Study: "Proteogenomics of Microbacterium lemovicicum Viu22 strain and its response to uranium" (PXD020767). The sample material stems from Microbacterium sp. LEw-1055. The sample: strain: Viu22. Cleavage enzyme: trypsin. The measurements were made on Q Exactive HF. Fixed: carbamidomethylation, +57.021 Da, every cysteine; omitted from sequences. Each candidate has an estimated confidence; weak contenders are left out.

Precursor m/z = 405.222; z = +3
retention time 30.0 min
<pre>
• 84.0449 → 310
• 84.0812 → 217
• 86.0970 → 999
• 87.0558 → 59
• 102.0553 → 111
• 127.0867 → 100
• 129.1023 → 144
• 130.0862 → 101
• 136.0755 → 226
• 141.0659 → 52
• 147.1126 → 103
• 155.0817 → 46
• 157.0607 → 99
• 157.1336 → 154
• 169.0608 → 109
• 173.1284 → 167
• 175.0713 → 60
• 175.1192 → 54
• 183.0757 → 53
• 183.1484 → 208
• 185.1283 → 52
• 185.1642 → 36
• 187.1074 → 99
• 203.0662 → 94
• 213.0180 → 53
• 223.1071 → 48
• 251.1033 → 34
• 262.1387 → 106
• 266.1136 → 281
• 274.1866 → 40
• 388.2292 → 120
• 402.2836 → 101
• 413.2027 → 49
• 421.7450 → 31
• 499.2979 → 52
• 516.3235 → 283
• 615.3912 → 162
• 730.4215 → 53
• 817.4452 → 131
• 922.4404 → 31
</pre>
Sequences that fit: {"EGPLSDVNVRK": "firm, 99%"}
PTMs: none; Elemental formula: C51H88N16O18; Explained intensity: 68%; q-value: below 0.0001; Measured neutral mass: 1212.644 Da
Ion assignments: immonium E-18 = 84.0449; immonium K-17 = 84.0812; immonium L/I = 86.0970; immonium N = 87.0558; a1 = 102.0553; int. GP-28 = 127.0867; y1-18 = 129.1023; y1-17 = 130.0862; y1 = 147.1126; int. GP = 155.0817; b2-18 = 169.0608; int. SD-28 = 175.0713; int. SD = 203.0662; b3-18 = 266.1136; y3 = 402.2836; int. PLSD = 413.2027; y4-17 = 499.2979; y4 = 516.3235; y5 = 615.3912; y6 = 730.4215; y7 = 817.4452